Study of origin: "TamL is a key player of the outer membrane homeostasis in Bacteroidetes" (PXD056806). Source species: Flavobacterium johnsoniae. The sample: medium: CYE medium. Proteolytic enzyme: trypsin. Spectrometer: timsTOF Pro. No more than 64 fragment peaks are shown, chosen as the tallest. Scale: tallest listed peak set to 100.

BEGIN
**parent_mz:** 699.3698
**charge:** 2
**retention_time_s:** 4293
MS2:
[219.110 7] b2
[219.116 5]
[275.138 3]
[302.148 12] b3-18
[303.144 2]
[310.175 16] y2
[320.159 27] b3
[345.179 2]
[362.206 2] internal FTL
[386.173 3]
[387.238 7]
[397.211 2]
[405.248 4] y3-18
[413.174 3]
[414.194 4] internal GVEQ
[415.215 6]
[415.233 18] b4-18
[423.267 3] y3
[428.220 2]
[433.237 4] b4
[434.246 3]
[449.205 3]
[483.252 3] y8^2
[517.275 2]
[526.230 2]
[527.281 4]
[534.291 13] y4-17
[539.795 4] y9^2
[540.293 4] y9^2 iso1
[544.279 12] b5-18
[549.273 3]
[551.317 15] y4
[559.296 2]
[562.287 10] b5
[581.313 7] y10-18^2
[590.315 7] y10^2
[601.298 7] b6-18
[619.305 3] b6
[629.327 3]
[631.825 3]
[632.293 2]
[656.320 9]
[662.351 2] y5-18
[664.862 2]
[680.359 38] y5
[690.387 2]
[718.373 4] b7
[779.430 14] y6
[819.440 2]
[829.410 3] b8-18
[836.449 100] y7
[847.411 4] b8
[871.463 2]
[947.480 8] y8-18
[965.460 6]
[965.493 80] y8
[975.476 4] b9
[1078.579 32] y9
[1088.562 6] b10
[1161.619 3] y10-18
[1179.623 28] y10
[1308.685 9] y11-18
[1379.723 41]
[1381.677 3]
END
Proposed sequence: AFTLEGVEQIYK (0.99)
PTMs: none | Share of listed intensity explained: 80% | Neutral mass: 1396.725 Da | Residues whose order the peaks leave open: A1-F2, Y11-K12